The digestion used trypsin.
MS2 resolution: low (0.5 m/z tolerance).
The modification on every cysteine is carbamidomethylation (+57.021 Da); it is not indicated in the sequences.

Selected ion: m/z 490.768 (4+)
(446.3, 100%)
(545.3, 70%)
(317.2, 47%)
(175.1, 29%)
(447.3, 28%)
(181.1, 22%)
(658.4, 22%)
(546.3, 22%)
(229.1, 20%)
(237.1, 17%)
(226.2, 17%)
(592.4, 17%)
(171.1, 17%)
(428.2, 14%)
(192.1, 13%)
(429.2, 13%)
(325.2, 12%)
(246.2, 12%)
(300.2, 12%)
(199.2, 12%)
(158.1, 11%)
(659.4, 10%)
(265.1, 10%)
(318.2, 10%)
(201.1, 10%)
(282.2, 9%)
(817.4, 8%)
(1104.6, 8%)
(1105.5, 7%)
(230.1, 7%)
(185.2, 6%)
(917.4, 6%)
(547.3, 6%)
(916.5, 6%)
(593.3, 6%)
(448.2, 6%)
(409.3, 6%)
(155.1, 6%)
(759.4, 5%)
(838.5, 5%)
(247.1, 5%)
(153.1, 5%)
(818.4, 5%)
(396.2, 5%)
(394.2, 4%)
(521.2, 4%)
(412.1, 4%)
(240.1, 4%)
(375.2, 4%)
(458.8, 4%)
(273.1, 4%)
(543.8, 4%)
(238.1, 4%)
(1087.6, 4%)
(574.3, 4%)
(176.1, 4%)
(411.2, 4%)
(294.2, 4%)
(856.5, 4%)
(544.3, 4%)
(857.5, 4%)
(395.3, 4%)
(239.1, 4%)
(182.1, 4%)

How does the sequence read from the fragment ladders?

For precursor m/z 490.768 and charge 4+: neutral mass 1959.043 Da.

From the C-terminus, the y series, with water plus one proton (19.018) as its origin:
y1 175.1: +156.1 = R
y2 246.2: +71.1 = A
y3 317.2: +71.0 = A
y4 446.3: +129.1 = E
y5 545.3: +99.0 = V
y6 658.4: +113.1 = L/I
y7 759.4: +101.0 = T
y8 856.5: +97.1 = P
Final y -> MH+: 1103.6 = an unread stretch

b series | from N-terminus | start H+ (1.007):
b2 265.1: +264.1 = tentatively T + Y, order unknown
b4 521.2: +256.1 = possibly K/Q + K/Q
b5 592.4: +71.2 = A
b7 817.4: +225.0 = tentatively K/Q + P, order unknown
b8 916.5: +99.1 = V
b10 1104.6: +188.1 = tentatively G + M, or S + T, order unknown

Sequence with mass gaps: [gap 264.1][gap 256.1]A[gap 225.0]V[gap 188.1]PTLVEAAR. Read L as L or I.

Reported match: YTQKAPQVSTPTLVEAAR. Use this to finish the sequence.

- YT: calculated 264.111, observed 264.1
- QK: calculated 256.154, observed 256.1
- PQ: calculated 225.111, observed 225.0
- ST: calculated 188.080, observed 188.1
Whole peptide: calculated 1959.043 Da, measured 1959.043.

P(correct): 99%
Assigned peaks:
| m/z | ion |
|---|---|
| 175.1 | y1 |
| 246.2 | y2 |
| 317.2 | y3 |
| 446.3 | y4 |
| 545.3 | y5 |
| 273.1 | y5++ |
| 658.4 | y6 |
| 759.4 | y7 |
| 856.5 | y8 |
| 265.1 | b2 |
| 521.2 | b4 |
| 592.4 | b5 |
| 817.4 | b7 |
| 409.3 | b7++ |
| 916.5 | b8 |
| 458.8 | b8++ |
| 1104.6 | b10 |
| 158.1 | y1-NH3 |
| 229.1 | y2-NH3 |
| 300.2 | y3-NH3 |
| 428.2 | y4-H2O |
| 838.5 | y8-H2O |
| 375.2 | b3-H2O |
| 574.3 | b5-H2O |
| 1087.6 | b10-NH3 |
| 543.8 | b10-H2O++ |
| 237.1 | a2 |
| 447.3 | y4 M+1 |
| 546.3 | y5 M+1 |
| 593.3 | b5 M+1 |
| 659.4 | y6 M+1 |
| 818.4 | b7 M+1 |
| 1105.5 | b10 M+1 |